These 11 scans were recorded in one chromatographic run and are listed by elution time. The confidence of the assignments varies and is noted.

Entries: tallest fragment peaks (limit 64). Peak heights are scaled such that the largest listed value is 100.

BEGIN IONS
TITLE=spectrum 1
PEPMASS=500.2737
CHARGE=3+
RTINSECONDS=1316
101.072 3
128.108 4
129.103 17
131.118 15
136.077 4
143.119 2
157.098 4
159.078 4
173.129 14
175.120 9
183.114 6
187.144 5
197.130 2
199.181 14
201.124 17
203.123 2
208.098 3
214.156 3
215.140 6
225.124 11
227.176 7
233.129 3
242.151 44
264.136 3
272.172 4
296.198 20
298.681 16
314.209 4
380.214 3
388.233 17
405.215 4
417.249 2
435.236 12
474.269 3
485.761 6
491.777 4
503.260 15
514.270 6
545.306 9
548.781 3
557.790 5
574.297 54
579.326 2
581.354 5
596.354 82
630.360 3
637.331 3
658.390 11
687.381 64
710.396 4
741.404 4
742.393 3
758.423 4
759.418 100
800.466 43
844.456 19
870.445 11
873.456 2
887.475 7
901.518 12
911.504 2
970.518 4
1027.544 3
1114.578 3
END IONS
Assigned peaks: y_1 at 175.120, y_5 at 581.354, y_6 at 710.396, y_7 at 873.456, y_8 at 970.518, y_8++ at 485.761, y_9 at 1027.544, y_9++ at 514.270, y_10 at 1114.578, y_10++ at 557.790, b_2 at 227.176, b_3 at 314.209, y_10-H2O++ at 548.781, b_3-H2O at 296.198, a_2 at 199.181, immonium Y at 136.077
ID: ILSASGPYEGHLVR, fairly confident, 90%

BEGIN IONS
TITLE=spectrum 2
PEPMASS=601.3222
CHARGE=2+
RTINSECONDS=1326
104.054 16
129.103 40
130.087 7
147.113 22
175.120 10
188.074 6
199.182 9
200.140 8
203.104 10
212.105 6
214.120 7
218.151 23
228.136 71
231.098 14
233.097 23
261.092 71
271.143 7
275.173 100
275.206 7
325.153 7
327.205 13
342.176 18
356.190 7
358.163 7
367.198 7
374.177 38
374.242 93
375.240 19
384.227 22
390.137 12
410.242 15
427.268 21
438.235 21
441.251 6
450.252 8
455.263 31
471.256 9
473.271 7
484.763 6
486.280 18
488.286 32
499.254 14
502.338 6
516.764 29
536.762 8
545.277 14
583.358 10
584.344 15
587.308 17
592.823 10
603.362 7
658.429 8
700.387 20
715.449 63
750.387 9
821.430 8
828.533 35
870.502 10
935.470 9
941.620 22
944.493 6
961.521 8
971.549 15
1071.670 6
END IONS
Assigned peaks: y_1 at 175.120, y_3 at 450.252, y_4 at 587.308, y_5 at 700.387, y_7 at 870.502, y_8 at 971.549, y_8++ at 486.280, b_2 at 231.098, a_2 at 203.104
ID: TETGILHQFR, fairly confident, 85%

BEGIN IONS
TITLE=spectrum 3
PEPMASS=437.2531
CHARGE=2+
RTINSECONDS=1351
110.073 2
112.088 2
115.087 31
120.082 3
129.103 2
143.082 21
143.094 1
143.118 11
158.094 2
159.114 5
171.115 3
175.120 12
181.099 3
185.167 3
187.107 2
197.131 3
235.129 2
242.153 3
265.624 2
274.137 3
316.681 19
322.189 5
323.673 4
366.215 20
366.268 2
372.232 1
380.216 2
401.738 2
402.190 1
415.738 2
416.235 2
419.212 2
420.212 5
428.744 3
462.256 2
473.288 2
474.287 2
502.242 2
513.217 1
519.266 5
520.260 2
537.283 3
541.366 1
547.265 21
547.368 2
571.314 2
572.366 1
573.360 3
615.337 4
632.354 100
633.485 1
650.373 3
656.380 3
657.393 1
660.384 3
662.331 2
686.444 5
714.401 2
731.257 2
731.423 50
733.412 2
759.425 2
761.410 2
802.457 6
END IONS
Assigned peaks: y_1 at 175.120, y_2 at 322.189, y_4 at 519.266, y_5 at 632.354, y_5++ at 316.681, y_6 at 731.423, y_6++ at 366.215, y_7 at 802.457, y_7++ at 401.738, b_2 at 143.082, b_3 at 242.153, y_1-NH3 at 158.094, y_4-NH3 at 502.242, y_6-NH3 at 714.401, a_2 at 115.087, precursor-NH3++ at 428.744, AV-CO internal at 143.118, AV internal at 171.115, LT[Dehydrated] internal at 197.131, immonium R-NH3 at 112.088, immonium F at 120.082
ID: AAVLT[Dehydrated]NFR, fairly confident, 90%

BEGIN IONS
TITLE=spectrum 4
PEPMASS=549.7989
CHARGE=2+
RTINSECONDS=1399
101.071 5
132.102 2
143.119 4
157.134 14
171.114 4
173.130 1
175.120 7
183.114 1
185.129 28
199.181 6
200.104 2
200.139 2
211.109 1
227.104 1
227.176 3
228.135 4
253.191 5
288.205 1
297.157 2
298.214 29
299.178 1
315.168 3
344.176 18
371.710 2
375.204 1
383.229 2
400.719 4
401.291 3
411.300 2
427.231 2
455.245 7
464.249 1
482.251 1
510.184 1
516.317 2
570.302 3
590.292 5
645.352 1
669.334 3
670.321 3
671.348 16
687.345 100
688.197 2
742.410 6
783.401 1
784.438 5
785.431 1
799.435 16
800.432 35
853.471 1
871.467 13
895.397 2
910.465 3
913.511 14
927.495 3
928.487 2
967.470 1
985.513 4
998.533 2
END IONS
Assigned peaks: y_1 at 175.120, y_2 at 288.205, y_4 at 570.302, y_5 at 671.348, y_6 at 784.438, y_7 at 871.467, y_8 at 985.513, b_2 at 228.135, b_3 at 315.168, y_7-H2O++ at 427.231, b_2-NH3 at 211.109, b_3-H2O at 297.157, a_2 at 200.139
ID: INSLTEH[Oxidation]LR, leaning, 75%

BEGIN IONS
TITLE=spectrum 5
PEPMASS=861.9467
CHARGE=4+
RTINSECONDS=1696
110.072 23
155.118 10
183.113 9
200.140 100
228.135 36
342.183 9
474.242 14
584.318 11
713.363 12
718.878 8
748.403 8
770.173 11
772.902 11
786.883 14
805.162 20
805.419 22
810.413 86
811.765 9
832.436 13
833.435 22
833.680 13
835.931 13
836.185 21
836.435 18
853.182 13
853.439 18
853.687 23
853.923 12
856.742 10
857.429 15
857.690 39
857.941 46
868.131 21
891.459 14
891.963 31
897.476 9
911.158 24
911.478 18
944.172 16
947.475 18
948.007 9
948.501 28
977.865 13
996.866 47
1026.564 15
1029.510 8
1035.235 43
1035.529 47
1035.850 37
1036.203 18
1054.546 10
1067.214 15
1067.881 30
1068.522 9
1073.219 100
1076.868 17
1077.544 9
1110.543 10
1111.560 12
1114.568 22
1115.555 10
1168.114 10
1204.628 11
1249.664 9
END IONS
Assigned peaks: y_6 at 584.318, y_7 at 713.363, y_8 at 810.413, y_9 at 947.475, y_9++ at 474.242, y_10 at 1110.543, y_16++ at 891.459, y_17++ at 948.007, y_29+++ at 1073.219, y_29++++ at 805.162, b_2 at 228.135, b_15++ at 832.436, b_19++ at 1054.546, b_21++ at 1168.114, b_22++ at 1249.664, b_22+++ at 833.435, b_24+++ at 911.478, a_2 at 200.140, precursor-H2O++++ at 857.429, precursor-NH3++++ at 857.690, immonium H at 110.072, y_29++++ 13C at 805.419, precursor-NH3++++ 13C at 857.941
ID: NLN[Deamidated]DGTVEGIRHKDLPLFSVQYHPEASPGPR, tentative, 50% / NLNDGTVEGIRHKDLPLFSVQYHPEASPGPR picked at isotope +1, doubtful, 20%

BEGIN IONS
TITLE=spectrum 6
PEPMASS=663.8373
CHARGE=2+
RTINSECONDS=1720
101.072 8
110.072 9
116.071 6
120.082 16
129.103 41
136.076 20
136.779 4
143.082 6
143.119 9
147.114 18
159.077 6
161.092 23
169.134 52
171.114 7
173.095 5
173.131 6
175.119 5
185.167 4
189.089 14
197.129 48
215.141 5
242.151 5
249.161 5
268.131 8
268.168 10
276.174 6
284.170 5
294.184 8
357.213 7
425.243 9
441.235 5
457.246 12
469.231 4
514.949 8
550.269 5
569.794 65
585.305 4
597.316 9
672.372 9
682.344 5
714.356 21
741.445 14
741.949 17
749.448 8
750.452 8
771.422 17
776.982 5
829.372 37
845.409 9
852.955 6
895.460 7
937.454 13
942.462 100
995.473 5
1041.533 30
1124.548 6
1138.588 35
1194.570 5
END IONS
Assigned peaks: y_1 at 147.114, y_2 at 294.184, y_3 at 457.246, y_4 at 585.305, y_5 at 714.356, y_6 at 829.372, y_7 at 942.462, y_8 at 1041.533, y_9 at 1138.588, y_9++ at 569.794, b_2 at 189.089, y_1-H2O at 129.103, y_2-H2O at 276.174, b_3-H2O at 268.131, a_2 at 161.092, PV-CO internal at 169.134, PV internal at 197.129, PVLD internal at 425.243, PVLDEQ internal at 682.344, immonium Q at 101.072, immonium F at 120.082, immonium Y at 136.076
ID: TSPVLDEQYFK, confident, 99%

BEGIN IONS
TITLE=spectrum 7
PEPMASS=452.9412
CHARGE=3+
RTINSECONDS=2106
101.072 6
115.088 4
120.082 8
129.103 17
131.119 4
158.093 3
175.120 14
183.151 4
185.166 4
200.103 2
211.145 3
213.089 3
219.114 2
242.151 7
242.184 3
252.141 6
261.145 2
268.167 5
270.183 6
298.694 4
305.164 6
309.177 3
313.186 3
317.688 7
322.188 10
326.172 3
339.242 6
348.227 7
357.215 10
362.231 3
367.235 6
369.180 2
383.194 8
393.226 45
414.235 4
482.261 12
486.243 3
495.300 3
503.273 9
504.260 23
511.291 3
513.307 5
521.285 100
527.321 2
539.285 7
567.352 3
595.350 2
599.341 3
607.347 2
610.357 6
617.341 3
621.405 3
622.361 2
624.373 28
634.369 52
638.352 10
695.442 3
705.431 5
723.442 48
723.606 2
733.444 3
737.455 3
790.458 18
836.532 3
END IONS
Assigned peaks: none
ID: unknown

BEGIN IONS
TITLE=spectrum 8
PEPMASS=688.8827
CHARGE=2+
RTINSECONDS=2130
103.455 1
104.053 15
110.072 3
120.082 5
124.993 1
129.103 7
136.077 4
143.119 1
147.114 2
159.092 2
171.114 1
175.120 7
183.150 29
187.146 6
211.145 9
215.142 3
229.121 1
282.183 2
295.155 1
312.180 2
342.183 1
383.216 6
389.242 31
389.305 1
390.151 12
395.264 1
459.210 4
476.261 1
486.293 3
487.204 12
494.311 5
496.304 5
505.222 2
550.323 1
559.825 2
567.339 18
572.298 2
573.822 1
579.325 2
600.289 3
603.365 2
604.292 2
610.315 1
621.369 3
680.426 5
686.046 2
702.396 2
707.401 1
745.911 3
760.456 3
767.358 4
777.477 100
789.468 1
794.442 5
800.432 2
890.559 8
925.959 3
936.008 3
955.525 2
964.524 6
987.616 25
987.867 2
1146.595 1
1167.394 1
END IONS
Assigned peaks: y_1 at 175.120, y_2 at 312.180, y_3 at 383.216, y_4 at 496.304, y_5 at 567.339, y_6 at 680.426, y_7 at 777.477, y_7++ at 389.242, y_8 at 890.559, y_9 at 987.616, y_9++ at 494.311, b_3 at 390.151, b_4 at 487.204, b_5 at 600.289, y_2-NH3 at 295.155, y_7-NH3 at 760.456, a_4 at 459.210, PL-CO internal at 183.150, PL internal at 211.145, PIA internal at 282.183, MPL internal at 342.183, PIALAH internal at 603.365, immonium M at 104.053, immonium H at 110.072, immonium F at 120.082
ID: [Glu->pyro-Glu]-EFMPLPIALAHR, leaning, 75%

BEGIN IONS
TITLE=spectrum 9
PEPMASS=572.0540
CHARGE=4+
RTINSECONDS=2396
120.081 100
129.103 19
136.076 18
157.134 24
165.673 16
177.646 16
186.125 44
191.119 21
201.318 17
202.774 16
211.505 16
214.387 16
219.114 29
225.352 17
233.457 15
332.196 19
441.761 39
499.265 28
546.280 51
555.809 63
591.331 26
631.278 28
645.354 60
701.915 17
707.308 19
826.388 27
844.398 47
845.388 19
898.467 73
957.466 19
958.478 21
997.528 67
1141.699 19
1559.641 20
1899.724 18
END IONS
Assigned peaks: y_4 at 546.280, y_5 at 645.354, y_8 at 898.467, y_9 at 997.528, y_9++ at 499.265, y_10++ at 555.809, y_11++ at 591.331, b_9 at 844.398, b_10 at 957.466, b_4-H2O++ at 191.119, b_9-H2O at 826.388, a_2 at 186.125, FA internal at 219.114, LFA internal at 332.196, immonium F at 120.081
ID: NVGKGGDDTLFALVD[Dehydrated]GVVSFHR, tentative, 40%

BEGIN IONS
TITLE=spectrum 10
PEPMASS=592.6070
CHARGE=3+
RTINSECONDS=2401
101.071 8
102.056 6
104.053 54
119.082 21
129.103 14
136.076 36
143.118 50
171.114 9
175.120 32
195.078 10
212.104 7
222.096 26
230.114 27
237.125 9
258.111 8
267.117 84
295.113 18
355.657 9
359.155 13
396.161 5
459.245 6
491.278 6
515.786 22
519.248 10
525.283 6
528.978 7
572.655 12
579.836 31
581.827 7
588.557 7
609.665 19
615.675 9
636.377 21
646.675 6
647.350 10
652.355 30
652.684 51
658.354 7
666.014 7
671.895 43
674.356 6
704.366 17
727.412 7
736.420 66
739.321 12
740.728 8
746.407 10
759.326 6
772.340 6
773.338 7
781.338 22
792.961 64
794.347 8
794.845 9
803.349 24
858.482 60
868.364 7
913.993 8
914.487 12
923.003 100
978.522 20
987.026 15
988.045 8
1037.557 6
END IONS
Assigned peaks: y_1 at 175.120, y_6 at 739.321, y_7 at 868.364, y_14++ at 803.349, b_2 at 171.114, y_14-H2O++ at 794.347, a_2 at 143.118, immonium E at 102.056, immonium M at 104.053, y_14-H2O++ 13C at 794.845
ID: GIGTTLEVVEGMNFDR with a calcium ion in place of two protons (+37.947 Da) (unlocalised), doubtful, 30%

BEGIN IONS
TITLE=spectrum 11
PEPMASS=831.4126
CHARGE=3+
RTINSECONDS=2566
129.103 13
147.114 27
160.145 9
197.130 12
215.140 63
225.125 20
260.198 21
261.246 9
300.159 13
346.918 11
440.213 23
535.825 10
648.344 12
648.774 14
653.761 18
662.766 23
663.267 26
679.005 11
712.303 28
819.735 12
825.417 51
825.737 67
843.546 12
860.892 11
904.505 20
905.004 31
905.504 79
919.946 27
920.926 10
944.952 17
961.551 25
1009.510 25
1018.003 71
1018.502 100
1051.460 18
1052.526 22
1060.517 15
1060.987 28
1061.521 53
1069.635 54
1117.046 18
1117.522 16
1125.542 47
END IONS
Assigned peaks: y_1 at 147.114, y_2 at 260.198, y_8 at 843.546, y_10 at 1069.635, y_17++ at 919.946, y_19++ at 1018.003, y_20++ at 1061.521, y_22++ at 1125.542, b_3 at 300.159, y_1-H2O at 129.103, y_19-NH3++ at 1009.510, y_20-H2O++ at 1052.526, y_22-NH3++ at 1117.046, b_2-H2O at 225.125, b_5-H2O at 440.213, a_2 at 215.140, precursor-H2O+++ at 825.417, precursor-NH3+++ at 825.737, PV internal at 197.130, y_19++ 13C at 1018.502
ID: ELGASPVGMPMSEVPEALQTGIIK and a calcium ion in place of two protons (+37.947 Da), position not fixed by the fragments, tentative, 40%

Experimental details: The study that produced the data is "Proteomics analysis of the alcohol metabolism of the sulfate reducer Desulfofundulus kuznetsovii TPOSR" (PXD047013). In terms of species, the sample is from Desulfofundulus sp. TPOSR. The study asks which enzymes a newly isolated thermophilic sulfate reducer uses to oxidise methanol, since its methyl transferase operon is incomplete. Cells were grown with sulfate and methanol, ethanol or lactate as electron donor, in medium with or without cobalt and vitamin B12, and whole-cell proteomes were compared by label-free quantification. Cleaved with trypsin. Note that the data were acquired on Orbitrap Exploris 480 with HCD fragmentation.